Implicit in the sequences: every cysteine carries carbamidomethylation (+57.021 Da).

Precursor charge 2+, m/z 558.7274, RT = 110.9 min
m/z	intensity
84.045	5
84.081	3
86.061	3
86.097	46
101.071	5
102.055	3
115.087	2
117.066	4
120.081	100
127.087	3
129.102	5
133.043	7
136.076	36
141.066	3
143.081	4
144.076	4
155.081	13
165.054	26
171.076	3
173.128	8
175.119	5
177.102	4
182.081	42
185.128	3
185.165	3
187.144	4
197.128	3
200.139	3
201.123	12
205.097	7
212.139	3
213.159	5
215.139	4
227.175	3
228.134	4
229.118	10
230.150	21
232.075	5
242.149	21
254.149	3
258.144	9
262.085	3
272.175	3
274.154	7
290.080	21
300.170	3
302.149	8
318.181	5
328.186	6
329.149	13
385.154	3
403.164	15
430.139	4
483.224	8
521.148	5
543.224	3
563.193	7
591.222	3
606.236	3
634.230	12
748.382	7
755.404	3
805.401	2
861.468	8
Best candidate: CEICAPGFY
Confidence: tentative, 50%
Could also be: CELCAPGFY, tentative, 50%
The sequence fits with Ile and with Leu.
Precursor neutral mass: 1115.440 Da
Annotation (first sequence): 182.081 is y1; 329.149 is y2; 483.224 is y4; 290.080 is b2; 403.164 is b3; 563.193 is b4; 634.230 is b5; 385.154 is b3-18; 133.043 is a1; 262.085 is a2; 606.236 is a5; 127.087 is int PG-28; 155.081 is int PG; 177.102 is int GF-28; 205.097 is int GF; 232.075 is int CA; 302.149 is int PGF; 84.045 is Imm-E-18; 86.097 is Imm-L/I; 102.055 is Imm-E; 120.081 is Imm-F; 136.076 is Imm-Y

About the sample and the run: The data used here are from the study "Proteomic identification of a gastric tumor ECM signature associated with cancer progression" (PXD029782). Sample species: Homo sapiens. Conditions of this sample: material: normal distant gastric mucosa ECM (decellularized); clinical group: gastric adenocarcinoma patient. The peptides result from digestion with trypsin. Acquisition: HCD on Q Exactive.